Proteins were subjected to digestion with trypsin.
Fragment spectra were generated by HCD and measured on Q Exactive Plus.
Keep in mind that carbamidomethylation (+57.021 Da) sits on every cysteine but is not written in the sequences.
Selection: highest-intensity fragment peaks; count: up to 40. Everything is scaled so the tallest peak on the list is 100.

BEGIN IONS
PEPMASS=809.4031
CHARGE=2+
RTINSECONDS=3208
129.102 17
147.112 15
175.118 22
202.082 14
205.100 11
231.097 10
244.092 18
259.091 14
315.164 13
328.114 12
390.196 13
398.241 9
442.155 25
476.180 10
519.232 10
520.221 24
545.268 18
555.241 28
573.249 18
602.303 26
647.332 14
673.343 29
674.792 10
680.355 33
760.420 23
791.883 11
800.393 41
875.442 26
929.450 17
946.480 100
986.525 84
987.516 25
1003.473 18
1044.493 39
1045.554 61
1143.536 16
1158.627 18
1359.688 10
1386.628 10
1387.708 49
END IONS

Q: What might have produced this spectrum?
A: EESNLVADLKENEK
Probability correct: 99%

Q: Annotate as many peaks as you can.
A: 147.112 y1 | 390.196 y3 | 519.232 y4 | 647.332 y5 | 760.420 y6 | 875.442 y7 | 946.480 y8 | 1045.554 y9 | 1158.627 y10 | 680.355 y12 2+ | 259.091 b2 | 573.249 b5 | 129.102 y1-H2O | 929.450 y8-NH3 | 328.114 b3-H2O | 442.155 b4-H2O | 555.241 b5-H2O | 231.097 a2 | 800.393 precursor-H2O 2+ | 202.082 int. SN | 244.092 int. EN | 315.164 int. SNL | 398.241 int. NLVA
Probably co-isolated: TMDQVDQQAGPSWR, charge 2, m/z 809.87; its peaks: 175.118 y1 | 476.180 b4 | 602.303 y5 | 673.343 y6 | 1386.628 y12